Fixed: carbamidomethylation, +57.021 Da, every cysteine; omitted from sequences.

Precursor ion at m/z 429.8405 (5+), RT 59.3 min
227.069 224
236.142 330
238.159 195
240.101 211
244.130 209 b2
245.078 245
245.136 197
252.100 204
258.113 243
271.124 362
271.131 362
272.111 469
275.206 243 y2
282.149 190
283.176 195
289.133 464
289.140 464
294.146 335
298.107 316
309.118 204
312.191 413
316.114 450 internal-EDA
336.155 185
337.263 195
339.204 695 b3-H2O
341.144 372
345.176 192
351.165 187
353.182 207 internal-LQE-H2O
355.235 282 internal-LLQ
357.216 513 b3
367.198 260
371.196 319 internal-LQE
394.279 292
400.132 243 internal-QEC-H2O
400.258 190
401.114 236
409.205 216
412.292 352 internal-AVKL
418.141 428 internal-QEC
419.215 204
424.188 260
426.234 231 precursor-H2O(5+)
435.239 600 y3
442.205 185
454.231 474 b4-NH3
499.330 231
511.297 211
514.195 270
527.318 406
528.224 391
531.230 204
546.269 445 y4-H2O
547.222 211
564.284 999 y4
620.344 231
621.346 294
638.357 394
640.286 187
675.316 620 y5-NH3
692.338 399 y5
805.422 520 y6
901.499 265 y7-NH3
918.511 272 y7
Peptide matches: {"KDINTIEDAVKLLQECKK": "90%"}
PTMs: only the fixed ones | Monoisotopic mass: 2144.1511 Da | Error: +7.0 ppm | Matched intensity: 43% | Protein: NAD-dependent protein deacetylase sirtuin-1 (SIRT1, Q96EB6) | Location: 238-255 | Protein's organism: Homo sapiens | Order not fixed by the main ion series: K1-D2, N4-K11

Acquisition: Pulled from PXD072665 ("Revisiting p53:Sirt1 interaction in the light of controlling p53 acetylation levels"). The sample derives from Homo sapiens. Recorded for this sample: material: recombinant Sirt1; treatment: DSBU cross-linking; extract: AspN and trypsin digest. Proteolysis was carried out with trypsin.